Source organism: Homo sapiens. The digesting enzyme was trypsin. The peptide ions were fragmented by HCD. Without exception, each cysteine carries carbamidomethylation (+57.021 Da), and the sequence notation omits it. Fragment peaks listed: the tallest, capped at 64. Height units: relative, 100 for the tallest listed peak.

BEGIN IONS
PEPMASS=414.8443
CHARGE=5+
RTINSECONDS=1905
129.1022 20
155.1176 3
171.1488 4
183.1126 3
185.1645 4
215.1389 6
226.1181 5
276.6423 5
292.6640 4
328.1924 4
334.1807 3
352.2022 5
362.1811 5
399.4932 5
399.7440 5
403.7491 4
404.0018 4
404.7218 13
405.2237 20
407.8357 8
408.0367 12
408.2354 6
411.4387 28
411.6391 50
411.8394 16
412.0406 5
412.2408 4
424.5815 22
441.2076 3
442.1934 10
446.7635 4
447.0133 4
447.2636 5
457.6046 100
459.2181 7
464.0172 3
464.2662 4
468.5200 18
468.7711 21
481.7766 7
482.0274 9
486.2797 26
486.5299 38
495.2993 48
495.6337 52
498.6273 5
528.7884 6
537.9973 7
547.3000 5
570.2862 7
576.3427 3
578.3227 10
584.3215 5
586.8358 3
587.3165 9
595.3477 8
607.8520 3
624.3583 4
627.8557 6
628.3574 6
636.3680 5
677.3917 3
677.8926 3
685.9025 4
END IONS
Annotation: y4 (547.30), y5(2+) (352.20), y9(2+) (586.84), y10(2+) (636.37), y10(3+) (424.58), y11(2+) (685.90), y11(3+) (457.60), y12(3+) (495.30), y13(3+) (538.00), y14(3+) (576.34), y15(3+) (595.35), y16(3+) (624.36), b5 (459.22), b6 (587.32), y8-NH3(2+) (528.79), y9-NH3(2+) (578.32), y10-NH3(2+) (627.86), y11-NH3(2+) (677.39), b2-NH3 (183.11), b5-H2O (441.21), b5-NH3 (442.19), b6-NH3 (570.29), parent-NH3(5+) (411.44), parent-NH3(5+)+i (411.64), parent-NH3(5+)+2i (411.84), parent-NH3(5+)+3i (412.04), y12(3+)+i (495.63), y10-NH3(2+)+i (628.36), y11-NH3(2+)+i (677.89)
Putative peptide: KASGDKIVVVVRDRPFQR
Assignment confidence: 99%
Other contenders: nothing close
PTMs: none | Chemical formula: C91H156N30O25 | Theoretical neutral mass: 2069.1858 Da | Precursor mass error: -0.3 ppm | Explained intensity: 60% | Protein match: Syntenin-2 (SDCBP2, Q9H190) | Residues: 174-191 | Measured neutral mass: 2069.185 Da | Order taken from the database: K1-A2, V10-D13, P15-R18